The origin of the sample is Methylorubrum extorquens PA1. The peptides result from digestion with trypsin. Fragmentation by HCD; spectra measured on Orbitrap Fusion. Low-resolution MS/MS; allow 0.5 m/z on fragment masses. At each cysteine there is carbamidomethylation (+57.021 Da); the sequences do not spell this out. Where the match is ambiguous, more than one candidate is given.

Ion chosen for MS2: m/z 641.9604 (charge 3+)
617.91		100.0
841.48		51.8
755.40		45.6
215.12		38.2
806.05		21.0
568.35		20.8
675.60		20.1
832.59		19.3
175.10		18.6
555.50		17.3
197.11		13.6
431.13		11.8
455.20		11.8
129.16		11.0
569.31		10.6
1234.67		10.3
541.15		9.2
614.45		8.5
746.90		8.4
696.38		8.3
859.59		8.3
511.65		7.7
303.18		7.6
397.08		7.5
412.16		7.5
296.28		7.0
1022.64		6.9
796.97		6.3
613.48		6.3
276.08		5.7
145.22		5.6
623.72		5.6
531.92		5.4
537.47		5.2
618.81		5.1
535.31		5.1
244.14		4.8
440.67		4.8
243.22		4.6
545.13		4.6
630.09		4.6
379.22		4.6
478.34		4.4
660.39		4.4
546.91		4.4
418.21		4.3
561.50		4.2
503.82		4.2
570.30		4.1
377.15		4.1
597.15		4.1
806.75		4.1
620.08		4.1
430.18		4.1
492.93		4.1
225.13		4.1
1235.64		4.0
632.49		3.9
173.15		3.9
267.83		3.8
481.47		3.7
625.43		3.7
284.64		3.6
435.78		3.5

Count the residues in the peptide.
The peptide has 15 residues.

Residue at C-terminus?
Arginine, i.e. R.

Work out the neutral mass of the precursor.
By the relation M = (m/z − 1.00728) × 3, M is 1922.859 Da.

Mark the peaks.
175.10 -> y1 +R, 303.18 -> y2 +Q, 431.13 -> y3 +Q, 568.35 -> y4 +H, 284.64 -> y4++, 696.38 -> y5 +K, 859.59 -> y6 +Y, 1022.64 -> y7 +Y, 1234.67 -> y9 +PD, 617.91 -> y9++, 675.60 -> y10++ +D, 755.40 -> y11++ +C, 806.05 -> y12++ +T, 243.22 -> b2 +EI, 832.59 -> y13-H2O++, 555.50 -> y13-H2O+++, 225.13 -> b2-H2O, 215.12 -> a2, 841.48 -> y13++ or y6-H2O, 1235.64 -> y9 isotope

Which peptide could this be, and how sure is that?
{"EIATCDPDYYKHQQR": "99%"}

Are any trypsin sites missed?
The sequence shows 1: after K11.

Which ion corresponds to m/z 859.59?
m/z 859.59 is y6: the last 6 residues (YKHQQR), charge 1+.